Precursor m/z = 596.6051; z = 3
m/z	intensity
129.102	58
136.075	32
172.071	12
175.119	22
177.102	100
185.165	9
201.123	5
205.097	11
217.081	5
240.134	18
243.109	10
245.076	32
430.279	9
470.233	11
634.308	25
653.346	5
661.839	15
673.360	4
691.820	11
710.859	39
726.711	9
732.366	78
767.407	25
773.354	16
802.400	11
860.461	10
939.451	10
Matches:
1. NGAYDFMEKPFSPER: firm
Mods: none | Elemental formula: C80H114N20O25S | Share of listed intensity explained: 38% | Backbone bonds with an ion: 7 of 14 | From protein: C4-dicarboxylate transport transcriptional regulatory protein (dctD-II, Q88NY7) | Residues: 98-112 | Observed mass: 1786.793 Da | Order taken from the database: N1-G2, F6-E8, P10-E14
Annotated peaks: 732.37: y6+, 136.08: imm Y, 634.31: y10++, 175.12: y1+, 773.35: y12++, 172.07: b2+, 691.82: y11++, 470.23: y4-H2O+, 860.46: y7+, 243.11: b3+

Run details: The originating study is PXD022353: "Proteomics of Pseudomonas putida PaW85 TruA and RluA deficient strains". Species sampled: Pseudomonas putida KT2440. Sample conditions: strain: PaW85 (KT2440 isogenic); material: whole cells; genotype: rluA deletion; medium: M9 glucose + casamino acids; time: mid-log phase. The proteins underwent trypsin digestion. Note that the instrument was LTQ Orbitrap XL.